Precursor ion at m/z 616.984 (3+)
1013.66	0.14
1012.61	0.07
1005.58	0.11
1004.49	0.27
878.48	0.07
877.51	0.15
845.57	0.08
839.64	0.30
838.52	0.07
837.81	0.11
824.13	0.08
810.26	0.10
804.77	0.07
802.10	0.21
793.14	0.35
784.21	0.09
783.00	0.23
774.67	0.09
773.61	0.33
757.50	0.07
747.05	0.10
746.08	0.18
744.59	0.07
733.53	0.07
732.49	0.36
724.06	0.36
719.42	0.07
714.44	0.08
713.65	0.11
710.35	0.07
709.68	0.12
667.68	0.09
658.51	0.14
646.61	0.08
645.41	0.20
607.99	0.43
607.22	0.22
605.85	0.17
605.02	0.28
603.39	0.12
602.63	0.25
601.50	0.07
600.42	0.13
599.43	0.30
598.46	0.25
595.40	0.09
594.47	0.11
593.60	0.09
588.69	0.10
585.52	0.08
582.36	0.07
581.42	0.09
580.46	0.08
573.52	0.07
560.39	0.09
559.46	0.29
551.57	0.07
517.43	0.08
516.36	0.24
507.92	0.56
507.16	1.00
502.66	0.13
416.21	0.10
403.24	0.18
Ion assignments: y3 (403.24); y4 (516.36); y5 (645.41); y6 (732.49); y7 (845.57); y15 2+ (802.10); b10 (1004.49); b11 2+ (559.46); b14 2+ (724.06); b15 2+ (773.61); b13-H2O 2+ (658.51); y11 2+ or b12 2+ (602.63); y4 13C (517.43); y6 13C (733.53); b10 13C (1005.58)
Top hit: FVAVDNETGALSEIVER, probability 0.90
Theoretical neutral mass: 1847.9265 Da | Source protein: Zinc-ribbon domain-containing protein (SAMN02745229_00056, A0A1M5PPJ1) | Residues: 289-305 | Species: Butyrivibrio fibrisolvens | Measured neutral mass: 1847.930 Da

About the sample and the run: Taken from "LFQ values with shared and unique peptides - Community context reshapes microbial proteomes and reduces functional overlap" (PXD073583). Sample conditions: medium: YCFA medium. The sample was digested using trypsin. Acquired with CID fragmentation. Fragment masses are of low resolution, good to about 0.5 m/z.